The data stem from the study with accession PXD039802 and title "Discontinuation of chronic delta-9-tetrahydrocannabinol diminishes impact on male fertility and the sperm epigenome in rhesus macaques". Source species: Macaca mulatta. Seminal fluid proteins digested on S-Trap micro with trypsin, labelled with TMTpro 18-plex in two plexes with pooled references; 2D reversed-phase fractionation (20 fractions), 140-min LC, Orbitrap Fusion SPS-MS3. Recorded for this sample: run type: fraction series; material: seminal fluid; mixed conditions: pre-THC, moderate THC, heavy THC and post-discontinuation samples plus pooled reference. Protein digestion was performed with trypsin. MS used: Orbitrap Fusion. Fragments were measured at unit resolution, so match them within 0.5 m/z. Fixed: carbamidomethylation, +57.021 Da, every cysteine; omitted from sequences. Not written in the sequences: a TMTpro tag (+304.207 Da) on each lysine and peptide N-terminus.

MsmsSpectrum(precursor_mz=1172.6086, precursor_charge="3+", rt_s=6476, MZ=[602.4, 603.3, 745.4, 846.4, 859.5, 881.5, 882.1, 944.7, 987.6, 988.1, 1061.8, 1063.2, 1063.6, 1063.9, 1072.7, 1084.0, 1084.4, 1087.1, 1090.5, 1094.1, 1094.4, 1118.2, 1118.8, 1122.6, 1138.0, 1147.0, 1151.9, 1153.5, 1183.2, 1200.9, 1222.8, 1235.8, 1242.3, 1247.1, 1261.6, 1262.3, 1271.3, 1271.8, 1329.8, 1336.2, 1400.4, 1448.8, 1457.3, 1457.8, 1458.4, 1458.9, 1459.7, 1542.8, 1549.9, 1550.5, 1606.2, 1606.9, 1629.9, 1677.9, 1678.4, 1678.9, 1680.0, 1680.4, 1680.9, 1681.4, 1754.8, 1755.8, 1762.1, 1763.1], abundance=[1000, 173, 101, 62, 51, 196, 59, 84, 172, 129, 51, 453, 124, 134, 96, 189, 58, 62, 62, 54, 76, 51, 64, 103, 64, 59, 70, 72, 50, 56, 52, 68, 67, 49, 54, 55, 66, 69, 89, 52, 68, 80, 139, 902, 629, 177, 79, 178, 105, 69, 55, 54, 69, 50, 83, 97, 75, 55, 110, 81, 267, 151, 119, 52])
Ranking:
* IIQTALQQEKPDFCFLEEDPGICR 0.99
Mods: only the fixed ones
Elemental formula: C143[13C]14H249N35[15N]4O47S2
Bonds covered: 12 of 23
Species: Macaca mulatta
Neutral mass: 3514.804 Da
Fragment matches: 602.4 y5; 603.3 y5 13C; 846.4 y7; 881.5 b10^2+; 944.7 b6; 987.6 b12^2+; 1072.7 b7; 1094.1 y15^2+; 1200.9 b8; 1222.8 y17^2+; 1235.8 y10; 1262.3 b16-H2O^2+; 1271.3 b16^2+; 1329.8 b9; 1400.4 b18^2+; 1448.8 b19-H2O^2+; 1457.8 b19^2+; 1542.8 y12; 1549.9 y23^2+; 1754.8 y14; 1755.8 y14 13C; 1762.1 b10; 1763.1 b10 13C